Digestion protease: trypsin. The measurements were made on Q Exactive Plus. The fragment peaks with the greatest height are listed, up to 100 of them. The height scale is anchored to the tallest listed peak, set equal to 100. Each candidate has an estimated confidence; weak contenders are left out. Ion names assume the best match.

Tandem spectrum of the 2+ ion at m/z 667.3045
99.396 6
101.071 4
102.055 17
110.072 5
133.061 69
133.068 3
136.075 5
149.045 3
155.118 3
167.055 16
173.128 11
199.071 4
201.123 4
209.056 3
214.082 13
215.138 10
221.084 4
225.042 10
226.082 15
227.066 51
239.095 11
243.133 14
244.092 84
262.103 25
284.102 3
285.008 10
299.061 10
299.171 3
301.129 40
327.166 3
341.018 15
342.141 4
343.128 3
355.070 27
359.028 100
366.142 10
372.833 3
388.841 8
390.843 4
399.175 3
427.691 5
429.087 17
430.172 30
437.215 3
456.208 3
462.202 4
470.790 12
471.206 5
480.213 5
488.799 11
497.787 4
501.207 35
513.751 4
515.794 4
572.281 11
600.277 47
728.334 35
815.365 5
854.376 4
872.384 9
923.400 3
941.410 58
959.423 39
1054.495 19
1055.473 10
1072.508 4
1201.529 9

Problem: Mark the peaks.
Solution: y(2)-H2O (244.09), y(1) (133.06), b(9)-H2O (941.41), b(5) (600.28), b(2) (301.13), b(9) (959.42), b(6) (728.33), b(4) (501.21), b(3) (430.17), y(2) (262.10), b(10)-H2O (1054.50), Imm-E (102.06), internal IE (243.13), internal SI-CO (173.13), a(5) (572.28), b(10)-NH3 (1055.47), internal IE-CO (215.14), b(8) (872.38), Imm-H (110.07), b(9)++ (480.21), b(9)-H2O++ (471.21), b(7) (815.37), Imm-Y (136.08), b(8)-H2O++ (427.69), Imm-Q (101.07), internal SI (201.12), b(10) (1072.51), b(8)-H2O (854.38), internal HEAV (437.22), internal AVQ (299.17)

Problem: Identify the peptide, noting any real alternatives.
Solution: YHEAVQSGSIEN (confidence 99%)

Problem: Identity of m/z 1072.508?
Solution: m/z 1072.508: b(10), the first 10 residues (YHEAVQSGSI), charge 1+.